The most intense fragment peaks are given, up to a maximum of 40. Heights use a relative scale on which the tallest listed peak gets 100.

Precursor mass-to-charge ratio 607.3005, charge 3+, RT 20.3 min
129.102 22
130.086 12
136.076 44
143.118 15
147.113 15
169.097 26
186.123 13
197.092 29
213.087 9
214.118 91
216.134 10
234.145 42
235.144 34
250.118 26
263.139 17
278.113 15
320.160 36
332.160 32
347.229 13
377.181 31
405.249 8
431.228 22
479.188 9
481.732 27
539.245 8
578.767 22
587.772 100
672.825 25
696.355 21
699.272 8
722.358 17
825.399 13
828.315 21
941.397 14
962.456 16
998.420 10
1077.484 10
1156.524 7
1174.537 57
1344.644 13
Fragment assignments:
m/z 147.113: y1+
m/z 234.145: y2+
m/z 347.229: y3+
m/z 696.355: y6+
m/z 825.399: y7+
m/z 962.456: y8+
m/z 481.732: y8++
m/z 1077.484: y9+
m/z 539.245: y9++
m/z 1174.537: y10+
m/z 587.772: y10++
m/z 722.358: y13++
m/z 214.118: b2+
m/z 377.181: b3+
m/z 129.102: y1-H2O+
m/z 130.086: y1-NH3+
m/z 216.134: y2-H2O+
m/z 1156.524: y10-H2O+
m/z 578.767: y10-H2O++
m/z 197.092: b2-NH3+
m/z 186.123: a2+
m/z 213.087: internal-PD
m/z 235.144: internal-YV-CO
m/z 250.118: internal-NY-CO
m/z 263.139: internal-YV
m/z 278.113: internal-NY
m/z 320.160: internal-YVG
m/z 479.188: internal-PDHE
m/z 699.272: internal-PDHEGY
m/z 136.076: Imm-Y
Sequence: VNYVGLPDHEGYEISK
Probability correct: 99%
Other contenders: none close
Chemical formula: C82H122N20O27
Monoisotopic mass: 1818.8788 Da
Precursor error: +0.5 ppm
Share of listed intensity explained: 81%
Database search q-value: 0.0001
Source protein: Cys/Met metabolism pyridoxal-phosphate-dependent protein (Cthe_2799, A3DJ69)
Residues: 281-296
Order taken from the database: V1-N2, V4-L6, G11-E13

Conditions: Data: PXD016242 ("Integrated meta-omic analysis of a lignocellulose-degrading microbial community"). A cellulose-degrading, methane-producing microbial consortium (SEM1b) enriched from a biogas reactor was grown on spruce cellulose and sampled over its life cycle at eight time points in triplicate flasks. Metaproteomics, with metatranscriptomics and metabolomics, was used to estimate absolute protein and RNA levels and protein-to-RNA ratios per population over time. Conditions of this sample: organism: SEM1b microbial consortium (Ruminiclostridium thermocellum, Coprothermobacter proteolyticus, Methanothermobacter thermautotrophicus and others); material: cells from culture; medium: spruce cellulose medium; time: 13 h. Digestion of the proteins employed trypsin. Acquisition details: instrument Q Exactive, fragmentation HCD.